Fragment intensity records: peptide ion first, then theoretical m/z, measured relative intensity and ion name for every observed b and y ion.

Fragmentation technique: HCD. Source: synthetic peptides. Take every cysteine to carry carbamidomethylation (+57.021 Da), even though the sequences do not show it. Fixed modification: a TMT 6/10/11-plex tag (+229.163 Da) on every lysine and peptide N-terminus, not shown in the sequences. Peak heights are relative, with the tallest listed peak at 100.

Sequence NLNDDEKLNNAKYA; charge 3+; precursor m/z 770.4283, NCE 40
• 253.118	4 "y2"
• 344.213	100 "b1"
• 457.297	36 "b2"
• 571.340	17 "b3"
• 610.376	34 "y3"
• 644.351	33 "b7 2+"
• 681.413	25 "y4"
• 686.367	69 "b4"
• 690.424	11 "y8 2+"
• 700.893	12 "b8 2+"
• 754.945	32 "y9 2+"
• 757.914	23 "b9 2+"
• 795.456	26 "y5"
• 801.394	75 "b5"
• 812.459	18 "y10 2+"
• 814.936	29 "b10 2+"
• 850.454	20 "b11 2+"
• 909.499	36 "y6"
• 930.437	23 "b6"
• 1022.583	14 "y7"

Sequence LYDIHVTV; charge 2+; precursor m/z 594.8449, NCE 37
• 110.071	100 "Imm-H"
• 219.134	6 "y2"
• 343.254	4 "b1"
• 436.247	44 "b5 2+"
• 455.261	2 "y4"
• 485.782	5 "b6 2+"
• 506.318	3 "b2"
• 536.305	4 "b7 2+"
• 621.345	85 "b3"
• 734.429	90 "b4"
• 871.488	8 "b5"

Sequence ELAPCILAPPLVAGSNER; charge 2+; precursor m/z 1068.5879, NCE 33
• 175.119	7 "y1"
• 304.162	1 "y2"
• 359.213	28 "b1"
• 418.204	1 "y3"
• 472.297	43 "b2"
• 520.280	2 "y10 2+"
• 543.334	100 "b3"
• 562.258	3 "y5"
• 633.295	6 "y6"
• 640.387	2 "b4"
• 732.363	2 "y7"
• 797.424	1 "y15 2+"
• 800.417	7 "b5"
• 913.501	10 "b6"
• 942.500	3 "y9"
• 1026.586	15 "b7"
• 1039.553	44 "y10"
• 1097.623	25 "b8"
• 1110.590	12 "y11"
• 1223.674	9 "y12"
• 1336.758	2 "y13"
• 1496.789	1 "y14"
• 1593.842	14 "y15"
• 1664.879	2 "y16"

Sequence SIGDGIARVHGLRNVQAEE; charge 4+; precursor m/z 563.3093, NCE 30
• 148.060	41 "y1"
• 277.103	3 "y2"
• 348.140	2 "y3"
• 412.573	1 "b10 3+"
• 431.581	1 "b11 3+"
• 487.308	2 "b3"
• 500.293	2 "b8 2+"
• 521.309	1 "b13 3+"
• 549.827	2 "b9 2+"
• 559.323	6 "b14 3+"
• 592.346	17 "b15 3+"
• 602.335	12 "b4"
• 618.357	2 "b10 2+"
• 635.032	85 "b16 3+"
• 646.867	1 "b11 2+"
• 658.711	91 "b17 3+"
• 701.726	100 "b18 3+"
• 739.895	2 "y13 2+"

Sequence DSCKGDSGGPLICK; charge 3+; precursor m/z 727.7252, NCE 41
• 345.197	56 "b1"
• 376.276	72 "y1"
• 432.229	15 "b2"
• 475.263	4 "b4 2+"
• 503.773	5 "b5 2+"
• 536.306	100 "y2"
• 561.287	92 "b6 2+"
• 592.260	13 "b3"
• 604.803	10 "b7 2+"
• 633.313	23 "b8 2+"
• 649.390	38 "y3"
• 661.824	66 "b9 2+"
• 710.351	33 "b10 2+"
• 762.474	10 "y4"
• 766.893	33 "b11 2+"
• 823.435	5 "b12 2+"
• 859.527	13 "y5"
• 916.549	12 "y6"
• 918.989	7 "y13 2+"
• 973.570	9 "y7"
• 1060.602	23 "y8"
• 1121.566	14 "b6"
• 1208.598	6 "b7"
• 1232.651	13 "y10"
• 1265.620	7 "b8"
• 1322.641	12 "b9"

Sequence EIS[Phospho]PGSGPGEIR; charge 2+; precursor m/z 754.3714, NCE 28
• 175.119	24 "y1"
• 288.203	37 "y2"
• 359.213	41 "b1"
• 472.297	16 "b2"
• 571.320	8 "y5"
• 628.341	13 "y6"
• 639.295	3 "b3"
• 715.373	11 "y7"
• 772.395	3 "y8"
• 793.369	3 "b5"
• 869.448	100 "y9"
• 937.423	3 "b7"
• 1220.540	5 "b10"
• 1333.624	5 "b11"

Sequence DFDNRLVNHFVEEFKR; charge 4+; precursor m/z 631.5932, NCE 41
• 175.119	52 "y1"
• 266.692	3 "y2 2+"
• 340.226	28 "y3 2+"
• 345.197	39 "b1"
• 346.204	5 "y6 3+"
• 404.748	34 "y4 2+"
• 439.222	14 "b5 2+"
• 440.914	3 "y8 3+"
• 447.568	6 "b9 3+"
• 469.269	5 "y5 2+"
• 492.266	17 "b2"
• 495.764	3 "b6 2+"
• 496.591	2 "b10 3+"
• 518.803	10 "y6 2+"
• 529.614	1 "b11 3+"
• 545.298	5 "b7 2+"
• 572.628	2 "b12 3+"
• 592.337	19 "y7 2+"
• 601.679	2 "y12 3+"
• 602.320	44 "b8 2+"
• 607.292	100 "b3"
• 639.693	60 "y13 3+"
• 660.867	14 "y8 2+"
• 670.849	27 "b9 2+"
• 679.445	3 "y3"
• 717.888	14 "y9 2+"
• 721.335	6 "b4"
• 727.059	6 "y15 3+"
• 744.383	7 "b10 2+"
• 767.422	9 "y10 2+"
• 783.751	7 "b15 3+"
• 793.917	4 "b11 2+"
• 808.488	3 "y4"
• 823.964	7 "y11 2+"
• 858.439	4 "b12 2+"
• 922.960	2 "b13 2+"
• 937.530	5 "y5"
• 996.494	1 "b14 2+"
• 1036.599	5 "y6"
• 1183.667	2 "y7"
• 1203.632	1 "b8"